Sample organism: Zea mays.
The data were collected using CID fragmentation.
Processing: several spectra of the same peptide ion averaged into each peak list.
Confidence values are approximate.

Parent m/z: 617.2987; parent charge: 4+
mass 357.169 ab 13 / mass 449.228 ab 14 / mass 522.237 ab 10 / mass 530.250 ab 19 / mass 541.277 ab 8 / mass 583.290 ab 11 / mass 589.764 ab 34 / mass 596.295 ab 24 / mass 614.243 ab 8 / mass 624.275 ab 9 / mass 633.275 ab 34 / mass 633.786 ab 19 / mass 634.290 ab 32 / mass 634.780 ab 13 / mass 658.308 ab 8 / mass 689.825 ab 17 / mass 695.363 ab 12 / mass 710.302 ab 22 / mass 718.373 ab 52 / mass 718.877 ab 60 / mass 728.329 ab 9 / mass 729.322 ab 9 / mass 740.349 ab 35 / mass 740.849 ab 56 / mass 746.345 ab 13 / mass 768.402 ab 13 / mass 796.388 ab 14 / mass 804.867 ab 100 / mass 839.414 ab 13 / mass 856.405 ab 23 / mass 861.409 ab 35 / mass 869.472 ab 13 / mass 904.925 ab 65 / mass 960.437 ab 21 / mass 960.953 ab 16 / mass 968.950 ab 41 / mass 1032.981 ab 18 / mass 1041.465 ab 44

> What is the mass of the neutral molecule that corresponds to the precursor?
(m/z − 1.00728) × 4 = 2465.166 Da.

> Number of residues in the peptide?
20 residues long.

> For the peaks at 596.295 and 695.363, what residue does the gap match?
Taking the difference yields 99.068, in agreement with valine (V), residue mass 99.068.

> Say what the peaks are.
449.228 y(3) +HHR, 596.295 y(4) +F, 695.363 y(5) +V, 1041.465 y(7) +WC[Carbamidomethyl], 589.764 y(8)^2 +H, 633.275 y(9)^2 +S, 689.825 y(10)^2 +L, 740.349 y(11)^2 +T, 804.867 y(12)^2 +E, 861.409 y(13)^2 +I, 904.925 y(14)^2 +S, 968.950 y(15)^2 +Q, 1032.981 y(16)^2 +Q, 530.250 b(5), 658.308 b(6) +Q, 624.275 y(9)-18^2, 960.437 y(15)-17^2, 633.786 y(9)^2 isotope, 740.849 y(11)^2 isotope, 960.953 y(15)-17^2 isotope

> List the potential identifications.
LNSSQQSIETLSHWC[Carbamidomethyl]VFHHR (confidence 99%)

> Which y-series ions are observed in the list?
y3, y4, y5, y7, y8, y9, y10, y11, y12, y13, y14, y15 and y16.